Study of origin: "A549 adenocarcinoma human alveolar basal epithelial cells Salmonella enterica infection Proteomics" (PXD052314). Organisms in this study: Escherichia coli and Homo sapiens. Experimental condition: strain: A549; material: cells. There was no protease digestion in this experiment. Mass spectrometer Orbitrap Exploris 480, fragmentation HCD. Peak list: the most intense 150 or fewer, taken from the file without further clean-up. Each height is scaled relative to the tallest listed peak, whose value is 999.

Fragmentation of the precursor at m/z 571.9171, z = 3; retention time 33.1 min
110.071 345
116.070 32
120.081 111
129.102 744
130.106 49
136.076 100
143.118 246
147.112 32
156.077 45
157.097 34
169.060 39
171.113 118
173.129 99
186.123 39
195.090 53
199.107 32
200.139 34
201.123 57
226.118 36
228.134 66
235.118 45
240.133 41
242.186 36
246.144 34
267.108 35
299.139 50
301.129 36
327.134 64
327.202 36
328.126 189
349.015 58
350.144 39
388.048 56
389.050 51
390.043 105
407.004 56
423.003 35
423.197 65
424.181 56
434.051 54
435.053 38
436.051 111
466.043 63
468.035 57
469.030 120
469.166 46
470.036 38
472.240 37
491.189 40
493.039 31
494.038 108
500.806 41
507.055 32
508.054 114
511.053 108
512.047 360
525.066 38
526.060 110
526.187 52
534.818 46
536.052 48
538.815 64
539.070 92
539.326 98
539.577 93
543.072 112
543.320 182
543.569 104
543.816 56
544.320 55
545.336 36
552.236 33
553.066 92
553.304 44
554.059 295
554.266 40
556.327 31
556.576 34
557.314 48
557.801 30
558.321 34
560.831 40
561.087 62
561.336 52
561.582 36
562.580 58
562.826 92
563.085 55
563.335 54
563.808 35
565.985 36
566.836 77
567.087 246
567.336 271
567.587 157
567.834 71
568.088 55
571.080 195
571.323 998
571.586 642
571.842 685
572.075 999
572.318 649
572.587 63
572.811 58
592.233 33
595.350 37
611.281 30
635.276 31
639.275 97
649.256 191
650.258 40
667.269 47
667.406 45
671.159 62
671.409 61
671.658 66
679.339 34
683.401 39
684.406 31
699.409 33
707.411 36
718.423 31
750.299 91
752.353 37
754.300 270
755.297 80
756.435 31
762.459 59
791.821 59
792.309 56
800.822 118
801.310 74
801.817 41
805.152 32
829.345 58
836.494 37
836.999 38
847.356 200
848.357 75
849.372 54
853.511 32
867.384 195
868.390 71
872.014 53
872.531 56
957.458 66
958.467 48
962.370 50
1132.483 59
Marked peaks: y3 +HGD = 328.126, y4 +Y = 491.189, y5 +T = 592.233, y6 +G = 649.256, y7 +T = 750.299, y8 +P = 847.356, y8 2+ = 424.181, y9 +D = 962.370, y11 +GI = 1132.483, y12 2+ +H = 635.276, y15 2+ +SDE = 800.822, b2 +IS = 201.123, b6 = 639.275, b7 +I = 752.353, b8 +D = 867.384, y8-H2O = 829.345, y15-H2O 2+ = 791.821, b8-H2O = 849.372, a2 = 173.129, a6 = 611.281, internal HGID = 423.197, internal SDEH = 469.166, Imm-H = 110.071, Imm-Y = 136.076, y6 13C = 650.258, y8 13C = 848.357, b8 13C = 868.390
Interpretation: ISDEHGIDPTGTYHGD
Probability: 99%
Chemical formula: C72H104N20O29
Error: +1.0 ppm
Cleavages seen: 12 of 15
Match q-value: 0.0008
Residues the ladder does not order: D3-E4, H14-D16